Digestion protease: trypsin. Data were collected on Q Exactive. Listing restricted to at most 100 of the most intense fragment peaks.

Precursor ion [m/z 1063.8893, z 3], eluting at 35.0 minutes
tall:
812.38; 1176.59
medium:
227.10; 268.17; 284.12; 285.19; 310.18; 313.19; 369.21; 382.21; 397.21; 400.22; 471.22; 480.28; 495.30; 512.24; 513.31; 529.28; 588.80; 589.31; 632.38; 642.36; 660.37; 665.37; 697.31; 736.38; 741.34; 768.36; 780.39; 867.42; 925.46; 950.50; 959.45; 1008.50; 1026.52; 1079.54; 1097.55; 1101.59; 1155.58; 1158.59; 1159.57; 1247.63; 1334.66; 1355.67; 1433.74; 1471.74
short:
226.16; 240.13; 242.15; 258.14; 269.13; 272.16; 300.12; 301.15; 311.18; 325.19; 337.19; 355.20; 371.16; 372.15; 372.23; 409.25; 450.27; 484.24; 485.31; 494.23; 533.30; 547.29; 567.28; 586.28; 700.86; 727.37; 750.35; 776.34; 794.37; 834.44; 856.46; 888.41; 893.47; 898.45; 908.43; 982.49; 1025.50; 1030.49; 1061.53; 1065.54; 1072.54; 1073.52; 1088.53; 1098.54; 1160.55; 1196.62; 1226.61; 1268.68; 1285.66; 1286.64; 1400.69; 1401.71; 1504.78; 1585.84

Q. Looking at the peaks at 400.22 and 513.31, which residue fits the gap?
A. The separation is 113.09, consistent with leucine or isoleucine (L/I) at residue mass 113.08.

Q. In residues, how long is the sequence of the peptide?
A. 32 residues in total.

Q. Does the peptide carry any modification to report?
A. The answer is no.

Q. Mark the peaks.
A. 226.16 = int. PK; 227.10 = int. PE; 240.13 = int. KE-H2O; 242.15 = int. AGL; 258.14 = int. KE; 272.16 = int. TAV; 284.12 = int. PEG; 285.19 = a_4; 300.12 = int. PSD; 310.18 = y_2; 313.19 = b_4; 337.19 = int. PKE-H2O; 355.20 = int. PKE; 371.16 = int. PSDA; 372.15 = int. DGQA; 372.23 = a_5; 382.21 = b_5-H2O; 397.21 = int. PEGI; 400.22 = b_5; 409.25 = y_3; 480.28 = y_4; 484.24 = int. PSDAL; 485.31 = a_6; 495.30 = b_6-H2O; 512.24 = int. PEGID; 513.31 = b_6; 588.80 = y_11²⁺; 632.38 = a_7; 642.36 = b_7-H2O; 660.37 = b_7; 665.37 = y_6; 700.86 = b_14²⁺; 727.37 = b_15-H2O²⁺; 736.38 = b_15²⁺; 780.39 = y_7; 834.44 = b_17-H2O²⁺; 893.47 = y_8; 950.50 = y_9; 1061.53 = y_10-H2O; 1079.54 = y_10; 1088.53 = y_22²⁺; 1101.59 = b_11; 1158.59 = y_11-H2O; 1159.57 = y_11-NH3; 1176.59 = y_11; 1196.62 = b_25-H2O²⁺; 1247.63 = y_12; 1268.68 = b_13-NH3; 1285.66 = b_13; 1334.66 = y_13; 1355.67 = b_28²⁺; 1400.69 = b_14; 1433.74 = y_14; 1471.74 = b_15; 1504.78 = y_15

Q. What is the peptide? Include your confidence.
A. AAGLSLFPKESPSDALTAVSAPEGIDGQAVYK
How sure: secure, 99%